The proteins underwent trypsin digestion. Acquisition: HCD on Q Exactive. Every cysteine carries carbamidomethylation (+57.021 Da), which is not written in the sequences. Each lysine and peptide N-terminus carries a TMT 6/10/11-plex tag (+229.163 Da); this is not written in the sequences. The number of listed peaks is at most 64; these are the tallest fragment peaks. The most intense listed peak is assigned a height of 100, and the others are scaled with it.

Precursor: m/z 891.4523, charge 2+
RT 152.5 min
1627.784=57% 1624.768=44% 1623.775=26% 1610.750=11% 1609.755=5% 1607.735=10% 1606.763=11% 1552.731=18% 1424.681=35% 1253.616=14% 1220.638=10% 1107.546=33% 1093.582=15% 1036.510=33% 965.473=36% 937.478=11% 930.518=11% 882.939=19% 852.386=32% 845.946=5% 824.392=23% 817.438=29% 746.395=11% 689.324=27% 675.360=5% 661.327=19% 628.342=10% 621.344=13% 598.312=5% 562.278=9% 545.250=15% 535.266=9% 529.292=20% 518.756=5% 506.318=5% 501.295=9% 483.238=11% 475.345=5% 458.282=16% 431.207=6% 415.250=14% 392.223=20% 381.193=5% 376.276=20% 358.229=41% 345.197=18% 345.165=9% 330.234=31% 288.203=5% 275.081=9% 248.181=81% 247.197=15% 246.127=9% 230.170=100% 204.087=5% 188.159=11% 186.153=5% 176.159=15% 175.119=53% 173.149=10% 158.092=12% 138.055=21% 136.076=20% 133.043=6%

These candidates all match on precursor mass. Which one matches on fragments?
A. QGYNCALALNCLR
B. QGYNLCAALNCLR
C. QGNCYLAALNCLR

Choice C, QGNCYLAALNCLR.

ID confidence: very strong
Fragment matches:
m/z 175.12: y1+
m/z 288.20: y2+
m/z 562.28: y4+
m/z 675.36: y5+
m/z 746.40: y6+
m/z 817.44: y7+
m/z 930.52: y8+
m/z 1093.58: y9+
m/z 1253.62: y10+
m/z 1424.68: y12+
m/z 358.23: b1+
m/z 415.25: b2+
m/z 529.29: b3+
m/z 689.32: b4+
m/z 852.39: b5+
m/z 965.47: b6+
m/z 1036.51: b7+
m/z 1107.55: b8+
m/z 1220.64: b9+
m/z 158.09: y1-NH3+
m/z 431.21: y3-NH3+
m/z 545.25: y4-NH3+
m/z 330.23: a1+
m/z 501.30: a3+
m/z 661.33: a4+
m/z 824.39: a5+
m/z 937.48: a6+
m/z 882.94: precursor-NH3++
m/z 275.08: int(NC)
m/z 133.04: immonium C(cam)
m/z 136.08: immonium Y
m/z 230.17: whole tag